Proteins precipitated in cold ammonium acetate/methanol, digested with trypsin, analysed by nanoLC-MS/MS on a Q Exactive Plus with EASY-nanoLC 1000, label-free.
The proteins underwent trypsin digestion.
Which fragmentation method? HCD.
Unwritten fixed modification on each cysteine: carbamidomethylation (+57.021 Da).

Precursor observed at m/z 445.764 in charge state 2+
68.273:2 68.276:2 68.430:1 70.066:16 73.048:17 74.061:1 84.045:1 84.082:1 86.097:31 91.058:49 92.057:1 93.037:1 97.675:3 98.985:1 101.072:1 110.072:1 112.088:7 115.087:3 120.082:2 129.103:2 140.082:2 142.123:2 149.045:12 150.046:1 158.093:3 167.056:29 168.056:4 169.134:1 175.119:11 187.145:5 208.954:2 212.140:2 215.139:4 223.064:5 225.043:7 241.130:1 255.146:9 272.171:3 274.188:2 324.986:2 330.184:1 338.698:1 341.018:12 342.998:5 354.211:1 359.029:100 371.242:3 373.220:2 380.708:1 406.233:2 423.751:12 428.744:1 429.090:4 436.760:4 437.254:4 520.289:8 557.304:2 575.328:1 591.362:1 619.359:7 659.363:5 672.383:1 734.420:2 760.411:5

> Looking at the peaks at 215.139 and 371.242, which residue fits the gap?
Gap of 156.103 observed, consistent with residue mass 156.101 for arginine (R).

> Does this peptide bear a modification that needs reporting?
No modification to report.

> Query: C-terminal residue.
Residue: arginine (R).

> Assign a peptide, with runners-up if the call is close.
LTRFTPR (99%)

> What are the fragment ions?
{"P immonium": 70.07, "T immonium": 74.06, "L/I immonium": 86.10, "R-NH3 immonium": 112.09, "F immonium": 120.08, "y1-NH3": 158.09, "y1": 175.12, "a2": 187.15, "b2": 215.14, "y2-NH3": 255.15, "y2": 272.17, "y5-NH3++": 330.18, "y5++": 338.70, "b3-NH3": 354.21, "b3": 371.24, "y3": 373.22, "y6-NH3++": 380.71, "parent-H2O++": 436.76, "parent-NH3++": 437.25, "y4": 520.29, "a5": 591.36, "b5": 619.36, "y5-NH3": 659.36, "y6-NH3": 760.41}

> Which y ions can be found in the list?
y1, y2, y3, y4 and y5.

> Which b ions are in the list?
b2, b3 and b5.

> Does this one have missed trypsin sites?
1, after R3.

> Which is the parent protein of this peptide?
Uncharacterized protein (LtaPh_2209500, A0A640KGX4, Leishmania tarentolae), residues 1187 to 1193.